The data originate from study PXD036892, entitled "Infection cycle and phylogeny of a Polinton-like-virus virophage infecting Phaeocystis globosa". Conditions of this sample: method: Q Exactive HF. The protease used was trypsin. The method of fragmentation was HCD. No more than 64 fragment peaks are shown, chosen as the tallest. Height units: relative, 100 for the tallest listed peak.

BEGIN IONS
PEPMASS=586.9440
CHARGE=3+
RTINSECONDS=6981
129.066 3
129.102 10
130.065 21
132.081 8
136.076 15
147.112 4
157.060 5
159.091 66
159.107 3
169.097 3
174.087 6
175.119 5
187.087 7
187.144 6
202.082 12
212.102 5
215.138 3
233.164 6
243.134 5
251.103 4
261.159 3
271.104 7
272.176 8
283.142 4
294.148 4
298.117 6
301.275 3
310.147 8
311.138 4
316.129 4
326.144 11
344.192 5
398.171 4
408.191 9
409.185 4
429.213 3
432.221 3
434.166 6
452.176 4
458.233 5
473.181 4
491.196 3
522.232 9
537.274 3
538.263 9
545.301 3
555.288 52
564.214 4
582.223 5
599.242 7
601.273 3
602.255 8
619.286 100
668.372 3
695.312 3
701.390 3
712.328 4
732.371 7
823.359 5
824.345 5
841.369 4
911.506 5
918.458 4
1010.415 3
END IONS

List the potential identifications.
NSSYFIEWIPNNM(ox)K (near certain, 99%)

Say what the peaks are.
619.286: y5, 159.091: immonium W, 555.288: y5-CH4SO, 136.076: immonium Y, 202.082: b2, 326.144: internal PNN, 129.102: y1-H2O, 408.191: y3, 522.232: y4, 602.255: y5-NH3, 310.147: y5 2+, 732.371: y6, 271.104: b3-H2O, 599.242: b5, 298.117: internal EW-H2O, 233.164: internal FI-CO, 434.166: b4-H2O, 174.087: a2, 243.134: internal IE, 582.223: b5-NH3, 823.359: b7-H2O, 344.192: y3-CH4SO, 824.345: b7-NH3, 458.233: y4-CH4SO, 212.102: internal PN, 398.171: internal SYF, 294.148: y2, 452.176: b4, 251.103: internal SY, 283.142: internal YF-CO, 712.328: b6, 473.181: internal PNNM(ox), 147.112: y1, 316.129: internal EW, 311.138: internal YF, 918.458: y7, 841.369: b7, 261.159: internal FI, 668.372: y6-CH4SO, 215.138: internal IE-CO, 1010.415: b8-NH3, 429.213: internal IEW

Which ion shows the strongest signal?
m/z 619.286 is y5: the last 5 residues (PNNMK), charge 1+.

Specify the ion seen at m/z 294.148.
Ion: y2. m/z: 294.148. Corresponds to the last 2 residues (MK), charge 1+.